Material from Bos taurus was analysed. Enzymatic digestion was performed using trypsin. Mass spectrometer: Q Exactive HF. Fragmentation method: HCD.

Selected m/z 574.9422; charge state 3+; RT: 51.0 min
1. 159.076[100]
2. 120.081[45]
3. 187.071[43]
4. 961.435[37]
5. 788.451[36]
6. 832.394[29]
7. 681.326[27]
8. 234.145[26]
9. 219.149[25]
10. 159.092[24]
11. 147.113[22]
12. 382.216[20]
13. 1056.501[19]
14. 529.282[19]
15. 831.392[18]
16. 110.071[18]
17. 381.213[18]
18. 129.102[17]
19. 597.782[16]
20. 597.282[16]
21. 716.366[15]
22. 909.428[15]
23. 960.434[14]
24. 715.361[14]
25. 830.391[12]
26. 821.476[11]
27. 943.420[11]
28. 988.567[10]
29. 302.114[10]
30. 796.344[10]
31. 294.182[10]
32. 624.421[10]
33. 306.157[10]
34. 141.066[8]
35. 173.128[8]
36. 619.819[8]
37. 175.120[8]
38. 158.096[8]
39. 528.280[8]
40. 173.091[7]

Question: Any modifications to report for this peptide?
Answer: No reportable modification.

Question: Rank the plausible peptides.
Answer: VFDPAHFLDESGNFK
Posterior probability: 99%

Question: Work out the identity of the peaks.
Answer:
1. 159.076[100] [unassigned]
2. 120.081[45] [immonium F]
3. 187.071[43] [unassigned]
4. 961.435[37] [unassigned]
5. 788.451[36] [unassigned]
6. 832.394[29] [unassigned]
7. 681.326[27] [y6]
8. 234.145[26] [unassigned]
9. 219.149[25] [a2]
10. 159.092[24] [unassigned]
11. 147.113[22] [y1]
12. 382.216[20] [unassigned]
13. 1056.501[19] [y9]
14. 529.282[19] [unassigned]
15. 831.392[18] [unassigned]
16. 110.071[18] [immonium H]
17. 381.213[18] [unassigned]
18. 129.102[17] [y1-18]
19. 597.782[16] [y10^2 13C]
20. 597.282[16] [y10^2]
21. 716.366[15] [unassigned]
22. 909.428[15] [y8]
23. 960.434[14] [unassigned]
24. 715.361[14] [unassigned]
25. 830.391[12] [unassigned]
26. 821.476[11] [unassigned]
27. 943.420[11] [unassigned]
28. 988.567[10] [unassigned]
29. 302.114[10] [unassigned]
30. 796.344[10] [y7]
31. 294.182[10] [y2]
32. 624.421[10] [unassigned]
33. 306.157[10] [internal PAH]
34. 141.066[8] [unassigned]
35. 173.128[8] [unassigned]
36. 619.819[8] [unassigned]
37. 175.120[8] [unassigned]
38. 158.096[8] [unassigned]
39. 528.280[8] [unassigned]
40. 173.091[7] [unassigned]

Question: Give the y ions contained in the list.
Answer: y1, y2, y6, y7, y8, y9 and y10.